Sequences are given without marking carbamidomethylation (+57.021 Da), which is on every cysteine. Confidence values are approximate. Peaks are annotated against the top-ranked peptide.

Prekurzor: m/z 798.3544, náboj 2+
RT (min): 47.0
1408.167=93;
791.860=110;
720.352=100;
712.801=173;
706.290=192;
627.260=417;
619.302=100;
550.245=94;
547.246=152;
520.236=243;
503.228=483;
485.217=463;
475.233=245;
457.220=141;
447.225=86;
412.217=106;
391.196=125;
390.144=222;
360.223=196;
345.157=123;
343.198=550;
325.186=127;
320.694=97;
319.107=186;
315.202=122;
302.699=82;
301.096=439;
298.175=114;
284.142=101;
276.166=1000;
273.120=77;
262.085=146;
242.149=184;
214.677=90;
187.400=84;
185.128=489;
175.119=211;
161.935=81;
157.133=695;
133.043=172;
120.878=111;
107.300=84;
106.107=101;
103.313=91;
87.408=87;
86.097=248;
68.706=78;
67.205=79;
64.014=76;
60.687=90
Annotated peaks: 86.097 immonium L/I | 133.043 immonium C(cam) | 157.133 a2 | 175.119 y1 | 185.128 b2 | 242.149 b3 | 262.085 int. TC | 276.166 y2 | 301.096 int. GTC-H2O | 315.202 a4 | 319.107 int. GTC | 325.186 b4-H2O | 343.198 b4 | 391.196 y3 | 475.233 a5 | 485.217 b5-H2O | 503.228 b5 | 520.236 y4 | 547.246 y9²⁺ | 619.302 y5 | 627.260 y10²⁺ | 706.290 y12²⁺ | 720.352 y6
Leading candidate: AIGTCPEM[Oxidation]TVEDTR
ID confidence: firm, 99%
Could also be: -
PTMs: oxidation on M8
Elemental formula: C63H106N18O26S2
Calculated monoisotopic mass: 1594.6967 Da
Precursor error: -1.5 ppm
Intensity explained: 71%
Bond coverage: 10 of 13
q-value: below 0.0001
Protein: succinate-semialdehyde dehydrogenase [NAD(P)(+)] (CNAG_01027, J9VTS1)
Species: Cryptococcus neoformans
Neutral mass: 1594.694 Da

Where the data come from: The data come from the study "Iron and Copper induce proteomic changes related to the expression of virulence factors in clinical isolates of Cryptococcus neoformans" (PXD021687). Sampled organism(s): Cryptococcus neoformans VNI. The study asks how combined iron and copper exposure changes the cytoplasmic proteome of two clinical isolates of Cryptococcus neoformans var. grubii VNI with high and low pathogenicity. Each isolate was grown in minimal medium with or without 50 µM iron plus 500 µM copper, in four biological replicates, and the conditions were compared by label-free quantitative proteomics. Conditions of this sample: strain: clinical isolate 2807 (VNI); material: cytoplasmic protein extract of yeast cells; medium: minimal medium. Proteins were digested with trypsin. The instrument in this experiment was Q Exactive HF.